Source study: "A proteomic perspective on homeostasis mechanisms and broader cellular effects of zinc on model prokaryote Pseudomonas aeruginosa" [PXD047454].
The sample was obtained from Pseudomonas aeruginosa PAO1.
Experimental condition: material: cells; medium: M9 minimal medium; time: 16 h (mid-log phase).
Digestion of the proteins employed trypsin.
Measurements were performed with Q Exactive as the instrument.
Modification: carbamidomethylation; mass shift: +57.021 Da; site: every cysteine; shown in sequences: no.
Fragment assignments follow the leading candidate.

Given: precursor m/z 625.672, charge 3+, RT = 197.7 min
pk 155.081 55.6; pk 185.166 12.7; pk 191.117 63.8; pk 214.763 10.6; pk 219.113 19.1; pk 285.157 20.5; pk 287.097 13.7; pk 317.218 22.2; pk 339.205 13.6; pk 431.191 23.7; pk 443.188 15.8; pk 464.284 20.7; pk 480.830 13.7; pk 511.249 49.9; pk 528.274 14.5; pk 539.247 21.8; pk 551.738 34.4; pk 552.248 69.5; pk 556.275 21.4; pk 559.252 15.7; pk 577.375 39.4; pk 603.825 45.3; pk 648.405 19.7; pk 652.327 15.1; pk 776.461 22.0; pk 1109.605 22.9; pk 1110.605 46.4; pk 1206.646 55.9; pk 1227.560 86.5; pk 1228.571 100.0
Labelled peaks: 317.22 y3 +GLK; 464.28 y4 +F; 577.38 y5 +L; 648.41 y6 +A; 776.46 y7 +Q; 1109.61 y10 +GFE; 1206.65 y11 +P; 603.83 y11++; 443.19 b5; 556.28 b6 +L; 539.25 b6-NH3; 652.33 b7-NH3; 528.27 a6; 285.16 int(GNL); 287.10 int(DGN); 431.19 int(PGFE); 559.25 int(PGFEQ)
Top hit: VGDGNLLPGFEQALFGLK
Chance of being right: 99%
Elemental formula: C87H135N21O25; Theoretical neutral mass: 1873.9938 Da; Share of listed intensity explained: 42%; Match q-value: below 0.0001; Species: Pseudomonas aeruginosa; Stretches of unproven order: V1-N5, G9-E11, G16-K18